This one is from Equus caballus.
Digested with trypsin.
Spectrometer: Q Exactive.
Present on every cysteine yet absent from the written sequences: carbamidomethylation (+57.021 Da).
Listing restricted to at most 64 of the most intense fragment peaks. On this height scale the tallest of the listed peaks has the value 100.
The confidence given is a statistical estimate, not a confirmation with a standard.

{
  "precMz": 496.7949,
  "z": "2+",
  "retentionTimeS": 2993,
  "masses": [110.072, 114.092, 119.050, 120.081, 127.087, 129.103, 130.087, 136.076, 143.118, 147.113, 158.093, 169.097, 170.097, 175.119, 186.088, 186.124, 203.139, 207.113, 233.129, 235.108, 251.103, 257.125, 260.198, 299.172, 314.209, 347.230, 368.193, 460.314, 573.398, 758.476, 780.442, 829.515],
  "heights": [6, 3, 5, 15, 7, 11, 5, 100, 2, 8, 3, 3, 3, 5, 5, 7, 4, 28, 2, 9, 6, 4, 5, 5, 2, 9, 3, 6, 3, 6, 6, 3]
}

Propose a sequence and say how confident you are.
1. YANALLSLK (confidence 0.99)

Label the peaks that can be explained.
129.103 → y_1-H2O
130.087 → y_1-NH3
136.076 → Y immonium
147.113 → y_1
158.093 → int. AN-CO
186.088 → int. AN
207.113 → a_2
235.108 → b_2
257.125 → int. ANA
260.198 → y_2
299.172 → int. NAL
314.209 → y_6-NH3²⁺
347.230 → y_3
460.314 → y_4
573.398 → y_5
758.476 → y_7
829.515 → y_8